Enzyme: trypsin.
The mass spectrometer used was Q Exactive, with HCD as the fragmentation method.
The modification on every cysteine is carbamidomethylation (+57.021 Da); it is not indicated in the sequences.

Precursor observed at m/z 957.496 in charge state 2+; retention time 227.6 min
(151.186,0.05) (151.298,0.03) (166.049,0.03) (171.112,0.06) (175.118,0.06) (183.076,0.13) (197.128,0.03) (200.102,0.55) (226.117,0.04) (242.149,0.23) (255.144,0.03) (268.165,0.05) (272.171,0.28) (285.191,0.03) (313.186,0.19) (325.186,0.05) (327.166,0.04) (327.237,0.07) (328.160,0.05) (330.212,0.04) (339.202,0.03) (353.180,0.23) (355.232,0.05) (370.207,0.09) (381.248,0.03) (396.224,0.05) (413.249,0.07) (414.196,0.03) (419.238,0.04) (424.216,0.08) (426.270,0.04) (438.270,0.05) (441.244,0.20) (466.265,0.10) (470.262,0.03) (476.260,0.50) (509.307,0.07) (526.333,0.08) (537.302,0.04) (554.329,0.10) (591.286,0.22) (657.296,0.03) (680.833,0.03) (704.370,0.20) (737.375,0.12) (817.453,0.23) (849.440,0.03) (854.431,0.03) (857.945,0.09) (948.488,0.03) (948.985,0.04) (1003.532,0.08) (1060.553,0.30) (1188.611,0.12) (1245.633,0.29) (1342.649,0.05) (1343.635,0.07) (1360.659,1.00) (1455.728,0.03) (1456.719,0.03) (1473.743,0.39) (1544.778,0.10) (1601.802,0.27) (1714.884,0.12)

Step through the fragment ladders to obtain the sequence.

Charge 2+ and m/z 957.496 put the neutral mass of the precursor at 1912.977 Da.

Beginning at water plus a proton (19.018), read the y ions from the C-terminus:
y1 175.118: +156.100 = R
y2 272.171: +97.053 = P
y3 419.238: +147.067 = F
y4 476.260: +57.022 = G
y5 591.286: +115.026 = D
y6 704.370: +113.084 = L/I
y7 817.453: +113.083 = L/I
y8 1003.532: +186.079 = W
y9 1060.553: +57.021 = G
y10 1188.611: +128.058 = Q
y11 1245.633: +57.022 = G
y12 1360.659: +115.026 = possibly D
y13 1473.743: +113.084 = L/I
y14 1544.778: +71.035 = A
y15 1601.802: +57.024 = G
y16 1714.884: +113.082 = L/I
Last y ion to whole peptide (MH+): 199.10 = possibly A + Q

Take a proton (1.007) as the start and read the b series from the N-terminus:
b2 200.102: +199.095 = possibly A + Q
b3 313.186: +113.084 = L/I
b4 370.207: +57.021 = G
b5 441.244: +71.037 = A
b6 554.329: +113.085 = L/I
b? 854.431: +300.102 = a stretch of undetermined residues

What the steps support is (199.095 Da)LGAL(115.026 Da)GQGWLLDGFPR; they leave the rest open. Mass does not tell L from I, so L stands for either.

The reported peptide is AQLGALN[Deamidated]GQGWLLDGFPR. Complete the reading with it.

- AQ: calculated 199.096, observed 199.095
- N[Deamidated]: calculated 115.027, observed 115.026
Whole peptide: calculated 1912.980 Da, measured 1912.977.

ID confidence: confident
Labelled peaks:
- y1, 175.12
- y2, 272.17
- y3, 419.24
- y4, 476.26
- y5, 591.29
- y6, 704.37
- y7, 817.45
- y8, 1003.53
- y9, 1060.55
- y10, 1188.61
- y11, 1245.63
- y12, 1360.66
- y12 2+, 680.83
- y13, 1473.74
- y13 2+, 737.38
- y14, 1544.78
- y15, 1601.80
- y16, 1714.88
- y16 2+, 857.95
- b2, 200.10
- b3, 313.19
- b4, 370.21
- b5, 441.24
- b6, 554.33
- b9, 854.43
- y2-NH3, 255.14
- y12-H2O, 1342.65
- y12-NH3, 1343.64
- y13-H2O, 1455.73
- y13-NH3, 1456.72
- y16-NH3 2+, 849.44
- b2-NH3, 183.08
- b4-NH3, 353.18
- b5-NH3, 424.22
- b6-NH3, 537.30
- a3, 285.19
- a5, 413.25
- a6, 526.33
- prec-H2O 2+, 948.49
- prec-NH3 2+, 948.99
- int. LG, 171.11
- int. QL, 242.15
- int. LGAL, 355.23
- int. LN[Deamidated]GQ, 414.20